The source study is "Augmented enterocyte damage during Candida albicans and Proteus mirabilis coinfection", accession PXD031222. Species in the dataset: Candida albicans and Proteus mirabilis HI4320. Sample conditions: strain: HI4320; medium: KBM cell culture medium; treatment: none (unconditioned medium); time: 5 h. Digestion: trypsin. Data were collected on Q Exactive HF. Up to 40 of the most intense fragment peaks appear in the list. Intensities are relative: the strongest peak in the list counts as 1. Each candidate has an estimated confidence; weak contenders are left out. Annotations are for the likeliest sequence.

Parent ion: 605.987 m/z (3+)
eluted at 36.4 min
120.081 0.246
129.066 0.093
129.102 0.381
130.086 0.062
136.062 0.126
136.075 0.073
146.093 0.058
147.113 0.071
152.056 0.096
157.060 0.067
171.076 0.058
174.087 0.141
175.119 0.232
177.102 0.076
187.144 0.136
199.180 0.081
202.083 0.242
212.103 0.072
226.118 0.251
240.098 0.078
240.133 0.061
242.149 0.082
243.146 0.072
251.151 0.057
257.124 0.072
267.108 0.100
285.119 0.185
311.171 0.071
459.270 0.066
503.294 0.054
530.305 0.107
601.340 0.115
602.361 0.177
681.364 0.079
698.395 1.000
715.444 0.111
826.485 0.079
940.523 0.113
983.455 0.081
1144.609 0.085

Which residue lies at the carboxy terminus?
That is arginine (R).

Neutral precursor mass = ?
Computed: 1814.939 Da. Method: (m/z − 1.00728) × 3.

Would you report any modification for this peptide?
No modifications to list.

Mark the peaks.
{"120.08": "immonium F", "174.09": "a_2+", "175.12": "y_1+", "202.08": "b_2+", "240.13": "int PAA", "242.15": "int LQ", "243.15": "int NK", "257.12": "int QQ", "285.12": "b_3-H2O+", "311.17": "int PAAA", "459.27": "y_4+", "530.31": "y_5+", "601.34": "y_6+", "681.36": "y_7-NH3+", "698.40": "y_7+", "826.49": "y_8+", "940.52": "y_9+", "1144.61": "y_11+"}

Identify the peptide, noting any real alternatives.
NSTLQQGFNKPAAAVNR
ID confidence: almost certain

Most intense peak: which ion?
That peak, m/z 698.395, is y_7+: the last 7 residues (PAAAVNR), charge 1+.

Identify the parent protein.
Translation initiation factor IF-2 (infB, B4F2B9, Proteus mirabilis), residues 317 to 333.